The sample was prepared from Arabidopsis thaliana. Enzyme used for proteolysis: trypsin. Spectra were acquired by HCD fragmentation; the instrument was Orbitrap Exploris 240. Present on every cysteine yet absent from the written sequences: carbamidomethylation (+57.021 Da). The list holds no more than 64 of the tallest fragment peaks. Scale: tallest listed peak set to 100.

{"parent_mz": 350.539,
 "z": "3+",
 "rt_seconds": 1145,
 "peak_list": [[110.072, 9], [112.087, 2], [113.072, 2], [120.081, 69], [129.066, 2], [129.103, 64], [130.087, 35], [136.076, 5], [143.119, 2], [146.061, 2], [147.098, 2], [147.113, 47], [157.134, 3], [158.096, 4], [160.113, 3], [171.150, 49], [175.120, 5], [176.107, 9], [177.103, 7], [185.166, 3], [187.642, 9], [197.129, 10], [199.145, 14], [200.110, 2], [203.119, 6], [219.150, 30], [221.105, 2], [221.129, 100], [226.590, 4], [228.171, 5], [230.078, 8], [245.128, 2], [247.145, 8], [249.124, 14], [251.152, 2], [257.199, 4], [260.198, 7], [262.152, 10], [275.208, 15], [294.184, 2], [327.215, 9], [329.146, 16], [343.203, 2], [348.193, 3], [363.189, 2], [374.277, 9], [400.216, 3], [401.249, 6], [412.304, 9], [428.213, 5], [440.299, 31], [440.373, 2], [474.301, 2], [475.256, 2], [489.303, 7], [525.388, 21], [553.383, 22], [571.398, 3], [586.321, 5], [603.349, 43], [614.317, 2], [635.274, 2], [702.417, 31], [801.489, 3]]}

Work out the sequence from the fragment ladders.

Precursor m/z 350.539 at 3+ works out to 1048.595 Da neutral mass.

y ions, from the C-terminus, starting at water plus a proton (19.018):
y1 147.113: +128.095 = K
y2 275.208: +128.095 = K
y3 374.277: +99.069 = V
y4 489.303: +115.026 = D
y5 603.349: +114.046 = N
y6 702.417: +99.068 = V
y7 801.489: +99.072 = V
From the final y ion to the whole peptide (MH+): 248.11 = possibly F + T (order not shown)

Stepping through the b ions from the N-terminus, beginning from a proton (1.007):
b2 249.124: +248.117 = possibly F + T (order not shown)
b3 348.193: +99.069 = V

Sequence with mass gaps: {248.117}VVNDVKK.

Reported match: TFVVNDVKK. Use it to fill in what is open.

248.117 = TF (calculated 248.116)
The peptide's calculated mass is 1048.592 Da.

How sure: 99%
Fragment matches: y1 at 147.113 | y2 at 275.208 | y3 at 374.277 | y3++ at 187.642 | y4 at 489.303 | y5 at 603.349 | y6 at 702.417 | y7 at 801.489 | y7++ at 401.249 | b2 at 249.124 | b3 at 348.193 | y1-H2O at 129.103 | y1-NH3 at 130.087 | y2-H2O at 257.199 | y5-NH3 at 586.321 | y6-NH3++ at 343.203 | a2 at 221.129 | int(VV-CO) at 171.150 | int(VV) at 199.145 | int(FV-CO) at 219.150 | int(VK) at 228.171 | int(ND) at 230.078 | int(FV) at 247.145 | int(VND) at 329.146 | int(VVND) at 428.213 | imm. F at 120.081